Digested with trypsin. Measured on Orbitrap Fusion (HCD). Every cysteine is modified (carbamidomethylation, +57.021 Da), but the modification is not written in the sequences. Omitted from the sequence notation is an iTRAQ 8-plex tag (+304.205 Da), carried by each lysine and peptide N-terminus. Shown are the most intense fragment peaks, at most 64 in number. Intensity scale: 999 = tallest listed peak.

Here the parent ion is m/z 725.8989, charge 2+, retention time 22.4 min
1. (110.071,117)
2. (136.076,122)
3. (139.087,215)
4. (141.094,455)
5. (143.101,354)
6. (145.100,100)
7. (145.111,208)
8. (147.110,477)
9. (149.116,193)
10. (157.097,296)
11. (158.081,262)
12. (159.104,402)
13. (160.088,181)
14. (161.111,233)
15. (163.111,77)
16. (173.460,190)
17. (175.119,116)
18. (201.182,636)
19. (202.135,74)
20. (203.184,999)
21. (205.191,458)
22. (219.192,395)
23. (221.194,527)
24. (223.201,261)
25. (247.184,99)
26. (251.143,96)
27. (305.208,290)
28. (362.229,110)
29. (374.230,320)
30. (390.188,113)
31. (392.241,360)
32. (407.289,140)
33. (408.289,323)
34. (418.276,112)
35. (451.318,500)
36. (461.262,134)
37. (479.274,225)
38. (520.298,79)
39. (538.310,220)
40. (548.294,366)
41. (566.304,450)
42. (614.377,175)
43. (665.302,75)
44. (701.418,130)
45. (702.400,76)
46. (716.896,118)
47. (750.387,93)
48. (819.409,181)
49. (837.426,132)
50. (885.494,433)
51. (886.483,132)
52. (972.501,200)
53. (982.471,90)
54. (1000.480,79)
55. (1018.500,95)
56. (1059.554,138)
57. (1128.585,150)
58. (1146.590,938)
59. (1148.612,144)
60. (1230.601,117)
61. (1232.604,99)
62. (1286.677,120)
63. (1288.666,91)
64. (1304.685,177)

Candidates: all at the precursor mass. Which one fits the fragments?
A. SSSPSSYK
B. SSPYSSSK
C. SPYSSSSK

Option A, SSSPSSYK. Count the b and y ions that match: 10 for A, 5 for B and 4 for C.

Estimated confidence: 0.99
Marked peaks: y1 = 451.318, b3 = 566.304, y5 = 885.494, b3-H2O = 548.294, b1 = 392.241, b2 = 479.274, a3 = 538.310, b6-H2O = 819.409, y2 = 614.377, y7 = 1059.554, b2-H2O = 461.262, b6 = 837.426, immonium Y = 136.076, p-H2O 2+ = 716.896, b5 = 750.387, b7-H2O = 982.471, b7 = 1000.480